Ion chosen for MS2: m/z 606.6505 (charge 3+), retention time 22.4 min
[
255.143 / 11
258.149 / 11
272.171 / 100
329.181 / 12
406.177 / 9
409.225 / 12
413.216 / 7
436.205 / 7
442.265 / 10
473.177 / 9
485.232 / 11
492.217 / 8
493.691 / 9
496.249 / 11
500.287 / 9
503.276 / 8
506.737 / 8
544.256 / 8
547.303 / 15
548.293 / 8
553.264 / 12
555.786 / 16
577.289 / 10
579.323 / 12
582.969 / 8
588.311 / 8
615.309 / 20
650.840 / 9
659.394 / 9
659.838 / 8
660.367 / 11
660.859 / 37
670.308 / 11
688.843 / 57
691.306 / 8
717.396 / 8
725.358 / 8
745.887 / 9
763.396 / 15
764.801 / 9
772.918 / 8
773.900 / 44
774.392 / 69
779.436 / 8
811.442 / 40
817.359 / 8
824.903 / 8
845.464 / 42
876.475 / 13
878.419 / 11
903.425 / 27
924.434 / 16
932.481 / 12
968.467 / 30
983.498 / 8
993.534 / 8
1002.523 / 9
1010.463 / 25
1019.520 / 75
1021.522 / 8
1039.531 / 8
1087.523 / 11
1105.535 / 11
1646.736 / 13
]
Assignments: 272.171 (y2), 688.843 (y12(2+)), 773.900 (b15(2+)), 615.309 (y5), 329.181 (b4), 579.323 (b6), 255.143 (y2-NH3), 258.149 (b3), 442.265 (b5), 500.287 (y4), 650.840 (b13-H2O(2+)), 779.436 (b8), 659.838 (b13(2+)), 1039.531 (y9)
Sequence: AVSAIHSLLSSHDLDPR
Chance of being right: 99%
Could also be: none
Mods: none | Elemental formula: C78H128N24O26 | Theoretical neutral mass: 1816.9432 Da | Error: -7.4 ppm | Intensity explained: 30% | Cleavages seen: 8 of 16 | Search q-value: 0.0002 | Protein: Dedicator of cytokinesis protein 8 (DOCK8, Q8NF50) | Position in protein: 1185-1201 | Organism: Homo sapiens

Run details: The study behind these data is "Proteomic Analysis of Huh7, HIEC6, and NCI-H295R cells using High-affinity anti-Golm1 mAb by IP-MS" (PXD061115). The sample is from Homo sapiens. Sample conditions: strain: NCI-H295R; treatment: control IgG pull-down; extract: immunoprecipitation. Enzyme: trypsin. Acquired on Bruker Daltonics timsTOF series.